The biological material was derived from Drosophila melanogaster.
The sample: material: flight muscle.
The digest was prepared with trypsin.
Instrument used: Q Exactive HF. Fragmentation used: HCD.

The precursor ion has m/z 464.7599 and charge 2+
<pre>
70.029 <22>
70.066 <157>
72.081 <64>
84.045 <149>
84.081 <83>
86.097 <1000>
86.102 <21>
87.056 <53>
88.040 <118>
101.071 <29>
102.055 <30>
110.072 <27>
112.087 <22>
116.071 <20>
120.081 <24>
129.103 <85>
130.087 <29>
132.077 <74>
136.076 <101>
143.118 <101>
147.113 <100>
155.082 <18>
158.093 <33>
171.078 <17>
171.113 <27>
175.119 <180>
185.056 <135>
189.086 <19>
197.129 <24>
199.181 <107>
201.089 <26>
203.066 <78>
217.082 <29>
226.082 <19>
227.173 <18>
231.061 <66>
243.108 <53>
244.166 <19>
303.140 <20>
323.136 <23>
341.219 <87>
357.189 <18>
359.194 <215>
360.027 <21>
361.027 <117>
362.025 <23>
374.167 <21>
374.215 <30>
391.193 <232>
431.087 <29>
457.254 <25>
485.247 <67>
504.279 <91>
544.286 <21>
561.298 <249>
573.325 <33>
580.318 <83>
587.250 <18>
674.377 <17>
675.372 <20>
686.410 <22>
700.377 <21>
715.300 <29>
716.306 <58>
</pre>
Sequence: NQLTLPDK (prob. 0.95)
Modified residues: none
Chemical formula: C40H69N11O14
Monoisotopic mass: 927.5025 Da
Mass error: +2.9 ppm
Explained intensity: 45%
Bond coverage: 4 of 7
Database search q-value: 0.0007
Precursor neutral mass: 927.505 Da
Fragment ions: 70.066: immonium P, 84.045: immonium Q-NH3, 84.081: immonium K-NH3, 86.097: immonium L/I, 87.056: a1, 88.040: immonium D, 101.071: immonium Q, 129.103: y1-H2O, 130.087: y1-NH3, 147.113: y1, 226.082: b2-NH3, 243.108: b2, 359.194: y3, 573.325: y5, 686.410: y6
Probably co-isolated: DDAREQLGISER [z=3] - 175.119: y1, 231.061: b2, 391.193: y3, 504.279: y4, 561.298: y5, 715.300: b6